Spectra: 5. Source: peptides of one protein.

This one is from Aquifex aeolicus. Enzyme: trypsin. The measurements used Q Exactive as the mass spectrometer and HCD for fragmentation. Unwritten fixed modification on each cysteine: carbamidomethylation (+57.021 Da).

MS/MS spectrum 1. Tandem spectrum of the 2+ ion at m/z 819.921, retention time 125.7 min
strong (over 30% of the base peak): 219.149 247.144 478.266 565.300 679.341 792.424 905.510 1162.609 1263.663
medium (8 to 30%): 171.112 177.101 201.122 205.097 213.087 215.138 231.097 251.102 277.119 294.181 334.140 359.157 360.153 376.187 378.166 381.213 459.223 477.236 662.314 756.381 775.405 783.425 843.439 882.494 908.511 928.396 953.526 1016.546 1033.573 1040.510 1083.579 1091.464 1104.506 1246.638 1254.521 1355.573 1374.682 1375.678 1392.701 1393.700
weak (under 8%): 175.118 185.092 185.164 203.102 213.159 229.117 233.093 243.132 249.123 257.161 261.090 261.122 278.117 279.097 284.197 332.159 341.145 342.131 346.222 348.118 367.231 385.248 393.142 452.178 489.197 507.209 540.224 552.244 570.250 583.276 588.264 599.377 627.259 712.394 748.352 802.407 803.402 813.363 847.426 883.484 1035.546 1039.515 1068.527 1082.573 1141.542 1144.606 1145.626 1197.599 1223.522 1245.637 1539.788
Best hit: VFETEQLLNSPSFK (firm)
Peak identities: 219.149 = a_2 | 478.266 = y_4 | 792.424 = y_7 | 247.144 = b_2 | 679.341 = y_6 | 565.300 = y_5 | 1263.663 = y_11 | 905.510 = y_8 | 1162.609 = y_10 | 1033.573 = y_9 | 1393.700 = y_12 isotope | 1392.701 = y_12 | 1016.546 = y_9-NH3 | 277.119 = internal-FE | 376.187 = b_3 | 294.181 = y_2 | 1246.638 = y_11-NH3 | 1375.678 = y_12-NH3 | 213.087 = internal-ET-H2O | 359.157 = internal-TEQ | 231.097 = internal-ET | 360.153 = internal-FET-H2O | 662.314 = y_6-NH3 | 775.405 = y_7-NH3 | 477.236 = b_4 | 1374.682 = y_12-H2O | 378.166 = internal-FET | 459.223 = b_4-H2O | 381.213 = y_3 | 847.426 = b_7 | 1144.606 = y_10-H2O | 588.264 = b_5-H2O | 249.123 = internal-FE-CO | 1245.637 = y_11-H2O | 332.159 = internal-PSF | 203.102 = internal-ET-CO | 185.092 = internal-SP | 507.209 = internal-FETE | 341.145 = internal-TEQ-H2O

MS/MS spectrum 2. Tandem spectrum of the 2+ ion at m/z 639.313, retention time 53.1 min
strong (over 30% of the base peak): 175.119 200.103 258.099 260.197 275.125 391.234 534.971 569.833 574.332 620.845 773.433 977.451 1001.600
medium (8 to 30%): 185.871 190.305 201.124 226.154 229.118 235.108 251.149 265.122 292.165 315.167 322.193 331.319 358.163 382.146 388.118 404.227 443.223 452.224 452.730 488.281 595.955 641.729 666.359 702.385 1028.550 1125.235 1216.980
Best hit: VEEM(ox)AQGLTQR (firm)
Peak identities: 574.332 = y_5 | 773.433 = y_7 | 175.119 = y_1 | 702.385 = y_6 | 229.118 = b_2 | 404.227 = y_3 | 201.124 = a_2 | 452.730 = y_8-NH3++ isotope | 452.224 = y_8-NH3++ | 358.163 = b_3

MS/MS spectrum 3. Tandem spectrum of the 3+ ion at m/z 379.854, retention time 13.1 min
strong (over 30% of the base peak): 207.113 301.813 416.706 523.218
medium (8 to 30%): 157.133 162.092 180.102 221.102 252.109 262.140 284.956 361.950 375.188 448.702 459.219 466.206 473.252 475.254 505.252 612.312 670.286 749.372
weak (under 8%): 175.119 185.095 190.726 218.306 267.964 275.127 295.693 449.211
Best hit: GAIM(ox)HHNVDK (firm)
Peak identities: 416.706 = y_7-CH4SO++ | 262.140 = y_2 | 448.702 = y_7++ | 375.188 = y_6++ | 612.312 = y_5 | 473.252 = y_8-CH4SO++ | 505.252 = y_8++ | 749.372 = y_6 | 475.254 = y_4 | 466.206 = internal-HNVD

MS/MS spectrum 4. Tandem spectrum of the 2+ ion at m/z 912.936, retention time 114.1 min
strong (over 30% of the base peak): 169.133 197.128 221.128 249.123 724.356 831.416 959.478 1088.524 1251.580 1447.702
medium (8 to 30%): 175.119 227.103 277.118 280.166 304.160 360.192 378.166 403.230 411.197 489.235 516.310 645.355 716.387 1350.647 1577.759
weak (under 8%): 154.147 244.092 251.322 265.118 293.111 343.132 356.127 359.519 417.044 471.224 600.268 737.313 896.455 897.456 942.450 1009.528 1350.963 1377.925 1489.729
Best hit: TFEPVYEQDAEIVER (firm)
Peak identities: 1447.702 = y_12 | 1251.580 = y_10 | 221.128 = a_2 | 724.356 = y_12++ | 249.123 = b_2 | 1088.524 = y_9 | 959.478 = y_8 | 169.133 = internal-PV-CO | 831.416 = y_7 | 197.128 = internal-PV | 716.387 = y_6 | 175.119 = y_1 | 378.166 = b_3 | 1350.647 = y_11 | 403.230 = y_3 | 516.310 = y_4 | 360.192 = internal-PVY | 489.235 = internal-EPVY | 227.103 = internal-EP | 304.160 = y_2 | 277.118 = internal-FE | 645.355 = y_5 | 293.111 = internal-YE | 244.092 = internal-QD | 942.450 = y_8-NH3 | 265.118 = internal-YE-CO

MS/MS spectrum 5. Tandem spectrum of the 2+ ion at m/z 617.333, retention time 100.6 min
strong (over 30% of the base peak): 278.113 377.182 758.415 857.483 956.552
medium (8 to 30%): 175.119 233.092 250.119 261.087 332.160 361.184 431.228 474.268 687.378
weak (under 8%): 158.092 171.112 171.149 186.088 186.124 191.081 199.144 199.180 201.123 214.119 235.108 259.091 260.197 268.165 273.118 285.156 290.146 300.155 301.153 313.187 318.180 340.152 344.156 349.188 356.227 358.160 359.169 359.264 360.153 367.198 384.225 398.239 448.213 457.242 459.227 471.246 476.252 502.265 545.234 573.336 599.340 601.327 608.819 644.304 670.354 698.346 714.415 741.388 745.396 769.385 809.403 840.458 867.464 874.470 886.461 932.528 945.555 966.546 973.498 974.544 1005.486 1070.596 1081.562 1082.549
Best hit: YNVVANVIADR (firm)
Peak identities: 278.113 = b_2 | 758.415 = y_7 | 857.483 = y_8 | 956.552 = y_9 | 377.182 = b_3 | 687.378 = y_6 | 175.119 = y_1 | 474.268 = y_4 | 261.087 = b_2-NH3 | 361.184 = y_3 | 250.119 = a_2 | 573.336 = y_5 | 1070.596 = y_10 | 186.124 = internal-NV-CO | 285.156 = internal-VAN | 214.119 = internal-NV | 171.149 = internal-VV-CO | 384.225 = internal-NVVA | 290.146 = y_2 | 360.153 = b_3-NH3 | 199.144 = internal-VV | 313.187 = internal-NVV | 840.458 = y_8-NH3 | 457.242 = y_4-NH3 | 670.354 = y_6-NH3 | 741.388 = y_7-NH3 | 349.188 = a_3 | 644.304 = b_6-NH3 | 171.112 = internal-VA | 344.156 = y_3-NH3 | 459.227 = b_4-NH3 | 476.252 = b_4 | 300.155 = internal-IAD | 186.088 = internal-AN | 273.118 = y_2-NH3 | 608.819 = prec-NH3++ | 398.239 = internal-ANVI | 359.169 = b_3-H2O | 158.092 = y_1-NH3

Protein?
Probable S-adenosylmethionine synthase (mat, O67275).

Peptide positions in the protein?
TFEPVYEQDAEIVER (10-24), GAIMHHNVDK (54-63), VFETEQLLNSPSFK (176-189), VEEMAQGLTQR (240-250), YNVVANVIADR (318-328).

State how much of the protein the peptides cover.
The sequence coverage is 61 of 400 residues, equal to 15%.